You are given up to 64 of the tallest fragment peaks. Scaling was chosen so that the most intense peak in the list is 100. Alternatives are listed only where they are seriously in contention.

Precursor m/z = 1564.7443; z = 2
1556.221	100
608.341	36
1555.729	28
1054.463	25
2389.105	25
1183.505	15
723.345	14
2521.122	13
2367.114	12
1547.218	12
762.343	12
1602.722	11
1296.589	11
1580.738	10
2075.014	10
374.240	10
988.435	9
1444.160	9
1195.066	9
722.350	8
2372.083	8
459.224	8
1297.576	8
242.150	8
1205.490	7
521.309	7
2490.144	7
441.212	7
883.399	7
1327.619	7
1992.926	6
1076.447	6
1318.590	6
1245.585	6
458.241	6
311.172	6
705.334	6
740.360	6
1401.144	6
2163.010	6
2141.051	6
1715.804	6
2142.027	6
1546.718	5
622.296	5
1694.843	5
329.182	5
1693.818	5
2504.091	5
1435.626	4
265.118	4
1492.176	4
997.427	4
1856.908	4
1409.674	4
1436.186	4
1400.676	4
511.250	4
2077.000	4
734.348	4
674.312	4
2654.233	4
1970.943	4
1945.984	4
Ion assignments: y3 (374.240), y4 (521.309), y5 (608.341), y7 (883.399), y8 (997.427), y9 (1054.463), y10 (1183.505), y11 (1296.589), y12 (1409.674), y14 (1580.738), y15 (1693.818), y16 (1856.908), y17 (1970.943), y19 (2141.051), y21 (2389.105), y21 2+ (1195.066), y22 (2490.144), y22 2+ (1245.585), y25 2+ (1444.160), b2 (242.150), b3 (329.182), b6 (740.360), b8 (988.435), b17 (1945.984), b18 (2075.014), b22 (2521.122), y21-NH3 (2372.083), y23-NH3 2+ (1318.590), y26-NH3 2+ (1492.176), b3-H2O (311.172), b4-H2O (458.241), b4-NH3 (459.224), b5-NH3 (622.296), b6-H2O (722.350), b6-NH3 (723.345), b22-NH3 (2504.091), precursor-H2O 2+ (1555.729), precursor-NH3 2+ (1556.221), int. YT (265.118)
Match: QISFYTPEGLNYLGNIIEGNC(+57.02)DSFNIK, carrying a sodium ion in place of a proton (+21.982 Da) at an undetermined site (0.90)

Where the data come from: The sample comes from Nasonia vitripennis. The peptides result from digestion with trypsin. The mass spectrometer used for acquisition was Q Exactive HF.